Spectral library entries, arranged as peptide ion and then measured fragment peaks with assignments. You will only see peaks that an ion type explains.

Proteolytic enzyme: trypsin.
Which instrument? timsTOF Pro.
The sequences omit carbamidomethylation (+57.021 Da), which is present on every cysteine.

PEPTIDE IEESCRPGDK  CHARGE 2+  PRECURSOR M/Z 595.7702
(243.129 24) b2
(301.149 5) y3-H2O
(346.121 6) int(EES)
(372.172 11) b3
(404.168 7) int(SCR)
(410.184 6) y7^2
(416.206 15) y4
(465.699 12) y8-H2O^2
(474.706 20) y8^2
(530.228 8) y9-H2O^2
(530.727 27) y9-NH3^2
(539.231 38) y9^2
(572.308 22) y5
(586.764 7) precursor-H2O^2
(715.320 9) y6-NH3
(732.340 16) y6
(775.332 31) b6
(801.371 5) y7-H2O
(802.358 9) y7-NH3
(819.367 66) y7
(930.395 20) y8-H2O
(948.414 100) y8
(1044.423 8) b9
(1059.438 5) y9-H2O
(1060.437 16) y9-NH3
(1077.454 63) y9
Probability correct: 99%